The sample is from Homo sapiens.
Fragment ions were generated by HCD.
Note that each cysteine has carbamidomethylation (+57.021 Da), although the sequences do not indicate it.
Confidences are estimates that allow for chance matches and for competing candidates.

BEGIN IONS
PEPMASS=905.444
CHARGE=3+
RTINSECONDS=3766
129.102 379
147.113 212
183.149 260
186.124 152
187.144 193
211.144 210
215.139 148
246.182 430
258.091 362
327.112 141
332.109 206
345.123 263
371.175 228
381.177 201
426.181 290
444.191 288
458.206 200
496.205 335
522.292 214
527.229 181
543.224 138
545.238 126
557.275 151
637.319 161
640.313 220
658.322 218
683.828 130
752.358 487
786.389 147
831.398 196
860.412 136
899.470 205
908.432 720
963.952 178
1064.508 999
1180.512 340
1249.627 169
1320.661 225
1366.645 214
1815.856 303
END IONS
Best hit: LPCSVTLQPGPEDAGKPCGIDFEVK
Estimated confidence: 99%
Modified residues: only the fixed ones
Formula: C118H188N30O39S2
Explained intensity: 79%
Bond coverage: 14 of 24
Order taken from the database: L1-P2, L7-Q8, P9-G10, P11-D13, G15-K16, P17-I20, F22-E23
Annotated peaks: {"y1-H2O": 129.102, "y1": 147.113, "a2": 183.149, "GK internal": 186.124, "TL-CO internal": 187.144, "b2": 211.144, "TL internal": 215.139, "y2": 246.182, "PC internal": 258.091, "PCS-H2O internal": 327.112, "PCS internal": 345.123, "b3": 371.175, "PGPE internal": 381.177, "PCSV internal": 444.191, "b4": 458.206, "PGPED internal": 496.205, "y4": 522.292, "PCGID internal": 543.224, "PCSVT internal": 545.238, "b5": 557.275, "y5": 637.319, "b6-H2O": 640.313, "b6": 658.322, "y15^2": 831.398, "b8": 899.470, "y17^2": 908.432, "y18-NH3^2": 963.952, "y9": 1064.508, "y11": 1249.627, "y12": 1320.661, "y17": 1815.856}